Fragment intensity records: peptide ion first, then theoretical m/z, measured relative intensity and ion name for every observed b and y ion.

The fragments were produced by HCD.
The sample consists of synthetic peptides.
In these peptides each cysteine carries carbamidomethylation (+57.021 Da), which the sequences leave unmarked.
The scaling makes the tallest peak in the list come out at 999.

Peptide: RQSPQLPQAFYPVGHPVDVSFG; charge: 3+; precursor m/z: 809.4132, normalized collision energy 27
peak_mz: 710.394 int: 999 ion: b6+
peak_mz: 1110.558 int: 959 ion: y11+
peak_mz: 503.775 int: 789 ion: b9++
peak_mz: 223.108 int: 539 ion: y2+
peak_mz: 1102.566 int: 470 ion: b20++
peak_mz: 577.309 int: 380 ion: b10++
peak_mz: 1006.543 int: 340 ion: b9+
peak_mz: 1153.611 int: 330 ion: b10+
peak_mz: 597.310 int: 320 ion: b5+
peak_mz: 1059.050 int: 300 ion: b19++
peak_mz: 1316.675 int: 300 ion: b11+
peak_mz: 658.841 int: 270 ion: b11++
peak_mz: 1009.516 int: 260 ion: b18++
peak_mz: 468.257 int: 250 ion: b8++
peak_mz: 720.356 int: 190 ion: y7+
peak_mz: 935.506 int: 170 ion: b8+
peak_mz: 853.942 int: 160 ion: b15++
peak_mz: 1273.621 int: 160 ion: y12+
peak_mz: 555.783 int: 140 ion: y11++
peak_mz: 914.437 int: 120 ion: y9+
peak_mz: 1420.690 int: 120 ion: y13+
peak_mz: 310.140 int: 100 ion: y3+
peak_mz: 355.701 int: 80 ion: b6++
peak_mz: 372.199 int: 70 ion: b3+
peak_mz: 299.159 int: 60 ion: b5++
peak_mz: 404.227 int: 60 ion: b7++
peak_mz: 858.923 int: 50 ion: y16++
peak_mz: 637.314 int: 40 ion: y12++
peak_mz: 1716.838 int: 40 ion: y16+

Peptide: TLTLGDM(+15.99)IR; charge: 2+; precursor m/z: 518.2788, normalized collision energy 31
peak_mz: 821.419 int: 999 ion: y7+
peak_mz: 607.287 int: 849 ion: y5+
peak_mz: 215.139 int: 649 ion: b2+
peak_mz: 720.371 int: 380 ion: y6+
peak_mz: 316.187 int: 200 ion: b3+
peak_mz: 175.119 int: 100 ion: y1+
peak_mz: 550.265 int: 80 ion: y4+
peak_mz: 435.238 int: 70 ion: y3+
peak_mz: 360.689 int: 60 ion: y6++
peak_mz: 411.213 int: 50 ion: y7++
peak_mz: 288.203 int: 40 ion: y2+
peak_mz: 429.271 int: 20 ion: b4+

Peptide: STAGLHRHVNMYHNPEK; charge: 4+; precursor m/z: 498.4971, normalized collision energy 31
peak_mz: 601.634 int: 999 ion: y15+++
peak_mz: 577.955 int: 410 ion: y14+++
peak_mz: 373.208 int: 330 ion: y3+
peak_mz: 189.087 int: 310 ion: b2+
peak_mz: 487.251 int: 240 ion: y4+
peak_mz: 147.113 int: 230 ion: y1+
peak_mz: 635.316 int: 200 ion: y16+++
peak_mz: 521.253 int: 160 ion: y12+++
peak_mz: 624.310 int: 130 ion: y5+
peak_mz: 540.260 int: 120 ion: b14+++
peak_mz: 781.376 int: 110 ion: y12++
peak_mz: 602.804 int: 100 ion: b11++
peak_mz: 537.284 int: 90 ion: b10++
peak_mz: 787.373 int: 90 ion: y6+
peak_mz: 684.336 int: 80 ion: b12++
peak_mz: 712.846 int: 70 ion: y11++
peak_mz: 276.155 int: 60 ion: y2+
peak_mz: 558.948 int: 60 ion: y13+++
peak_mz: 572.611 int: 60 ion: b15+++
peak_mz: 1032.457 int: 60 ion: y8+
peak_mz: 809.886 int: 50 ion: b14++
peak_mz: 566.266 int: 30 ion: y9++
peak_mz: 567.289 int: 30 ion: b6+
peak_mz: 187.108 int: 20 ion: y3++
peak_mz: 244.129 int: 20 ion: y4++
peak_mz: 312.659 int: 20 ion: y5++
peak_mz: 480.262 int: 20 ion: b9++
peak_mz: 516.732 int: 20 ion: y8++
peak_mz: 752.865 int: 20 ion: b13++
peak_mz: 866.428 int: 20 ion: y14++
peak_mz: 918.414 int: 20 ion: y7+

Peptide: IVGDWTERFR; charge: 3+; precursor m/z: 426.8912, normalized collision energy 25
peak_mz: 533.757 int: 999 ion: y8++
peak_mz: 583.291 int: 460 ion: y9++
peak_mz: 447.733 int: 130 ion: y6++
peak_mz: 213.160 int: 50 ion: b2+
peak_mz: 505.246 int: 10 ion: y7++

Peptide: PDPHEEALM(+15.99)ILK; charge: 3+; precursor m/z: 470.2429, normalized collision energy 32
peak_mz: 598.821 int: 999 ion: y10++
peak_mz: 213.087 int: 849 ion: b2+
peak_mz: 550.294 int: 679 ion: y9++
peak_mz: 147.113 int: 539 ion: y1+
peak_mz: 518.724 int: 470 ion: b9++
peak_mz: 353.146 int: 390 ion: b6++
peak_mz: 260.197 int: 350 ion: y2+
peak_mz: 388.664 int: 350 ion: b7++
peak_mz: 445.206 int: 350 ion: b8++
peak_mz: 962.523 int: 340 ion: y8+
peak_mz: 447.199 int: 330 ion: b4+
peak_mz: 224.103 int: 290 ion: b4++
peak_mz: 288.624 int: 290 ion: b5++
peak_mz: 520.316 int: 220 ion: y4+
peak_mz: 704.438 int: 220 ion: y6+
peak_mz: 633.400 int: 210 ion: y5+
peak_mz: 833.480 int: 200 ion: y7+
peak_mz: 776.321 int: 190 ion: b7+
peak_mz: 373.281 int: 180 ion: y3+
peak_mz: 889.405 int: 170 ion: b8+
peak_mz: 656.334 int: 110 ion: y11++
peak_mz: 1036.440 int: 110 ion: b9+
peak_mz: 576.241 int: 70 ion: b5+
peak_mz: 705.284 int: 70 ion: b6+
peak_mz: 317.204 int: 20 ion: y5++
peak_mz: 1099.582 int: 20 ion: y9+
peak_mz: 1149.525 int: 20 ion: b10+

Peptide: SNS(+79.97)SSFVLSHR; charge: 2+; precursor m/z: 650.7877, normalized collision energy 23
peak_mz: 512.294 int: 999 ion: y4+
peak_mz: 399.210 int: 919 ion: y3+
peak_mz: 932.495 int: 509 ion: y8+
peak_mz: 758.431 int: 500 ion: y6+
peak_mz: 550.250 int: 490 ion: y9++
peak_mz: 845.463 int: 470 ion: y7+
peak_mz: 611.362 int: 390 ion: y5+
peak_mz: 202.082 int: 280 ion: b2+
peak_mz: 312.178 int: 280 ion: y2+
peak_mz: 175.119 int: 260 ion: y1+
peak_mz: 369.081 int: 190 ion: b3+
peak_mz: 902.366 int: 160 ion: b8+
peak_mz: 607.272 int: 80 ion: y10++

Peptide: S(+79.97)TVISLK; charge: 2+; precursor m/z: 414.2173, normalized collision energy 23
peak_mz: 460.313 int: 999 ion: y4+
peak_mz: 559.381 int: 829 ion: y5+
peak_mz: 347.229 int: 380 ion: y3+
peak_mz: 660.429 int: 370 ion: y6+
peak_mz: 280.194 int: 160 ion: y5++
peak_mz: 147.113 int: 140 ion: y1+
peak_mz: 368.122 int: 80 ion: b3+
peak_mz: 260.197 int: 70 ion: y2+
peak_mz: 330.718 int: 30 ion: y6++
peak_mz: 269.053 int: 20 ion: b2+

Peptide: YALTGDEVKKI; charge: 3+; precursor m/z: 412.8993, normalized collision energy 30
peak_mz: 445.253 int: 999 ion: y8++
peak_mz: 889.499 int: 709 ion: y8+
peak_mz: 235.108 int: 599 ion: b2+
peak_mz: 788.451 int: 589 ion: y7+
peak_mz: 501.795 int: 490 ion: y9++
peak_mz: 388.292 int: 330 ion: y3+
peak_mz: 260.197 int: 310 ion: y2+
peak_mz: 537.314 int: 290 ion: y10++
peak_mz: 394.729 int: 280 ion: y7++
peak_mz: 132.102 int: 170 ion: y1+
peak_mz: 616.403 int: 140 ion: y5+
peak_mz: 487.360 int: 120 ion: y4+
peak_mz: 731.430 int: 90 ion: y6+
peak_mz: 244.184 int: 60 ion: y4++
peak_mz: 366.219 int: 50 ion: y6++
peak_mz: 348.192 int: 40 ion: b3+
peak_mz: 308.705 int: 20 ion: y5++

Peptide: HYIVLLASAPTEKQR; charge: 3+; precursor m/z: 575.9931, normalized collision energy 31
peak_mz: 758.416 int: 999 ion: y6+
peak_mz: 379.711 int: 519 ion: y6++
peak_mz: 626.366 int: 509 ion: b5+
peak_mz: 739.450 int: 310 ion: b6+
peak_mz: 916.485 int: 260 ion: y8+
peak_mz: 301.130 int: 190 ion: b2+
peak_mz: 987.522 int: 190 ion: y9+
peak_mz: 513.282 int: 180 ion: b4+
peak_mz: 370.229 int: 150 ion: b6++
peak_mz: 829.453 int: 150 ion: y7+
peak_mz: 810.487 int: 140 ion: b7+
peak_mz: 661.363 int: 130 ion: y5+
peak_mz: 713.425 int: 130 ion: y13++
peak_mz: 405.747 int: 100 ion: b7++
peak_mz: 415.230 int: 100 ion: y7++
peak_mz: 414.214 int: 80 ion: b3+
peak_mz: 458.746 int: 80 ion: y8++
peak_mz: 560.315 int: 70 ion: y4+
peak_mz: 431.272 int: 60 ion: y3+
peak_mz: 897.519 int: 60 ion: b8+
peak_mz: 494.265 int: 50 ion: y9++
peak_mz: 550.807 int: 50 ion: y10++
peak_mz: 607.349 int: 50 ion: y11++
peak_mz: 656.883 int: 50 ion: y12++
peak_mz: 794.956 int: 50 ion: y14++
peak_mz: 1100.606 int: 50 ion: y10+
peak_mz: 175.119 int: 40 ion: y1+
peak_mz: 449.263 int: 40 ion: b8++
peak_mz: 303.178 int: 20 ion: y2+
peak_mz: 313.687 int: 20 ion: b5++
peak_mz: 331.185 int: 20 ion: y5++
peak_mz: 968.556 int: 10 ion: b9+

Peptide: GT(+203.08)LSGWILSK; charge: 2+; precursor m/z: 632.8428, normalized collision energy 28
peak_mz: 790.446 int: 999 ion: y7+
peak_mz: 460.313 int: 579 ion: y4+
peak_mz: 703.414 int: 579 ion: y6+
peak_mz: 347.229 int: 529 ion: y3+
peak_mz: 903.530 int: 519 ion: y8+
peak_mz: 234.145 int: 250 ion: y2+
peak_mz: 646.392 int: 210 ion: y5+
peak_mz: 452.269 int: 180 ion: y8++
peak_mz: 147.113 int: 160 ion: y1+

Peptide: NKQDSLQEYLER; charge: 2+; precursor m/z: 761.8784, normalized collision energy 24
peak_mz: 1280.612 int: 999 ion: y10+
peak_mz: 1152.553 int: 717 ion: y9+
peak_mz: 243.145 int: 608 ion: b2+
peak_mz: 704.857 int: 521 ion: y11++
peak_mz: 1037.526 int: 391 ion: y8+
peak_mz: 371.204 int: 369 ion: b3+
peak_mz: 837.410 int: 326 ion: y6+
peak_mz: 486.231 int: 282 ion: b4+
peak_mz: 709.352 int: 239 ion: y5+
peak_mz: 580.309 int: 217 ion: y4+
peak_mz: 175.119 int: 174 ion: y1+
peak_mz: 950.494 int: 174 ion: y7+
peak_mz: 417.246 int: 130 ion: y3+
peak_mz: 686.347 int: 130 ion: b6+
peak_mz: 304.162 int: 109 ion: y2+
peak_mz: 814.405 int: 87 ion: b7+
peak_mz: 943.448 int: 87 ion: b8+
peak_mz: 573.263 int: 65 ion: b5+
peak_mz: 640.810 int: 65 ion: y10++
peak_mz: 1348.638 int: 65 ion: b11+
peak_mz: 1106.511 int: 43 ion: b9+
peak_mz: 1219.595 int: 43 ion: b10+

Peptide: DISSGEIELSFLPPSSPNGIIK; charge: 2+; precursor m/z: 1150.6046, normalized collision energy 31
peak_mz: 1009.568 int: 999 ion: y10+
peak_mz: 641.398 int: 130 ion: y6+
peak_mz: 1122.652 int: 100 ion: y11+
peak_mz: 589.246 int: 80 ion: b6+
peak_mz: 912.515 int: 80 ion: y9+
peak_mz: 831.373 int: 70 ion: b8+
peak_mz: 1356.752 int: 70 ion: y13+
peak_mz: 702.330 int: 50 ion: b7+
peak_mz: 728.430 int: 40 ion: y7+
peak_mz: 1269.720 int: 40 ion: y12+
peak_mz: 815.462 int: 30 ion: y8+
peak_mz: 944.457 int: 30 ion: b9+
peak_mz: 1469.836 int: 30 ion: y14+
peak_mz: 229.118 int: 20 ion: b2+
peak_mz: 1031.489 int: 20 ion: b10+
peak_mz: 1178.558 int: 20 ion: b11+
peak_mz: 1598.879 int: 20 ion: y15+
peak_mz: 147.113 int: 10 ion: y1+
peak_mz: 260.197 int: 10 ion: y2+
peak_mz: 430.302 int: 10 ion: y4+

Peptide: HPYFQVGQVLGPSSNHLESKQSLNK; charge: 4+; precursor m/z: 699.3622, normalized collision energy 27
peak_mz: 813.416 int: 999 ion: y15++
peak_mz: 869.958 int: 599 ion: y16++
peak_mz: 784.905 int: 470 ion: y14++
peak_mz: 957.458 int: 380 ion: b8+
peak_mz: 528.767 int: 180 ion: b9++
peak_mz: 673.309 int: 180 ion: b5+
peak_mz: 772.378 int: 180 ion: b6+
peak_mz: 919.492 int: 170 ion: y17++
peak_mz: 1056.526 int: 170 ion: b9+
peak_mz: 523.606 int: 140 ion: y14+++
peak_mz: 479.233 int: 120 ion: b8++
peak_mz: 415.203 int: 100 ion: b7++
peak_mz: 542.613 int: 90 ion: y15+++
peak_mz: 829.399 int: 90 ion: b7+
peak_mz: 337.158 int: 80 ion: b5++
peak_mz: 386.692 int: 70 ion: b6++
peak_mz: 662.346 int: 70 ion: b12++
peak_mz: 580.308 int: 60 ion: y16+++
peak_mz: 235.119 int: 50 ion: b2+
peak_mz: 261.156 int: 40 ion: y2+
peak_mz: 736.379 int: 40 ion: y13++
peak_mz: 806.399 int: 40 ion: b15++
peak_mz: 1012.032 int: 40 ion: y19++
peak_mz: 1039.508 int: 40 ion: b19++
peak_mz: 585.309 int: 30 ion: b10++
peak_mz: 649.347 int: 30 ion: y11++
peak_mz: 692.863 int: 30 ion: y12++
peak_mz: 147.113 int: 20 ion: y1+
peak_mz: 374.240 int: 20 ion: y3+
peak_mz: 461.272 int: 20 ion: y4+
peak_mz: 545.251 int: 20 ion: b4+
peak_mz: 749.378 int: 20 ion: b14++
peak_mz: 933.500 int: 20 ion: y8+
peak_mz: 983.521 int: 20 ion: y18++
peak_mz: 1183.643 int: 20 ion: y10+
peak_mz: 1226.632 int: 20 ion: b11+